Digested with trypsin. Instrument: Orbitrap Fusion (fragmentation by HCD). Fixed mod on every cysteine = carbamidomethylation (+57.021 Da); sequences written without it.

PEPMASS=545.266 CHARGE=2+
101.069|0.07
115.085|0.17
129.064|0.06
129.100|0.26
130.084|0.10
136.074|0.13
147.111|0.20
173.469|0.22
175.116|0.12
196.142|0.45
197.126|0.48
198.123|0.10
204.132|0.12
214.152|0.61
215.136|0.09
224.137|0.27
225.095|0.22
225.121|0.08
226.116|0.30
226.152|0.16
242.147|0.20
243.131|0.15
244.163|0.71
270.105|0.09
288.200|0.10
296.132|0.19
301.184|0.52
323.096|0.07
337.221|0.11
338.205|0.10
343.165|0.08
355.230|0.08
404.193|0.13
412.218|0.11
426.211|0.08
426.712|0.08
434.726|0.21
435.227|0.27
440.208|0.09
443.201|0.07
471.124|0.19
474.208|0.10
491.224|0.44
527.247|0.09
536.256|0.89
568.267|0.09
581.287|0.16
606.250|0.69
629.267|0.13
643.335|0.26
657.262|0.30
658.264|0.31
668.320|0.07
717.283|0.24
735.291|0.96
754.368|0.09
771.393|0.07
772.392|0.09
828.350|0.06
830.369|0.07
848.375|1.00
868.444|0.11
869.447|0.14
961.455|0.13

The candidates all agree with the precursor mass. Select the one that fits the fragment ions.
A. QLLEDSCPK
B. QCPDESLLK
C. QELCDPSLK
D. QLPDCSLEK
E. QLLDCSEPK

A, that is, QLLEDSCPK. Matches among the b and y ions: 10 for A, 2 for B, 2 for C, 4 for D and 7 for E.

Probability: 99%
Annotated peaks:
| m/z | ion |
|---|---|
| 147.111 | y1 |
| 244.163 | y2 |
| 404.193 | y3 |
| 491.224 | y4 |
| 606.250 | y5 |
| 735.291 | y6 |
| 848.375 | y7 |
| 961.455 | y8 |
| 242.147 | b2 |
| 355.230 | b3 |
| 129.100 | y1-H2O |
| 130.084 | y1-NH3 |
| 226.152 | y2-H2O |
| 717.283 | y6-H2O |
| 830.369 | y7-H2O |
| 224.137 | b2-H2O |
| 225.121 | b2-NH3 |
| 337.221 | b3-H2O |
| 338.205 | b3-NH3 |
| 581.287 | b5-H2O |
| 668.320 | b6-H2O |
| 828.350 | b7-H2O |
| 101.069 | a1 |
| 214.152 | a2 |
| 536.256 | parent-H2O 2+ |
| 215.136 | int. LE-CO |
| 243.131 | int. LE |